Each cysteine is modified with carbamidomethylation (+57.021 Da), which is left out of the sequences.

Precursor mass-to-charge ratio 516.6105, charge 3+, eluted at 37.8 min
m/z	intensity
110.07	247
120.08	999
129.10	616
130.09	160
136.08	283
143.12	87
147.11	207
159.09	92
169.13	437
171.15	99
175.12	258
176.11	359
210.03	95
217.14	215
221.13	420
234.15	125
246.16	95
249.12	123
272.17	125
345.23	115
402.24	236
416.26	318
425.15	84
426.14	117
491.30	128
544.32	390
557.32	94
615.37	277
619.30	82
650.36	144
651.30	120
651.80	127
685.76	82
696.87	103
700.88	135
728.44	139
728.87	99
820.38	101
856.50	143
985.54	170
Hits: {"FTGEKEQLAQAVAR": "near certain"}
Modified residues: none
Elemental formula: C67H110N20O22
Calculated monoisotopic mass: 1546.8104 Da
Precursor mass error: -0.4 ppm
Bonds covered: 11 of 13
Protein: Vigilin (HDLBP, Q00341)
Position in protein: 270-283
Measured neutral mass: 1546.810 Da
Ions assigned: 120.08 [immonium F], 175.12 [y1], 221.13 [a2], 246.16 [y2], 249.12 [b2], 345.23 [y3], 416.26 [y4], 544.32 [y5], 557.32 [y10^2+], 650.36 [y12^2+], 700.88 [y13^2+], 728.44 [y7], 820.38 [b7], 856.50 [y8], 985.54 [y9]

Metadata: Origin (species): Homo sapiens. Conditions of this sample: material: bladder tissue; method: LC-MS/MS, Q Exactive HF. Fragmentation was done with HCD.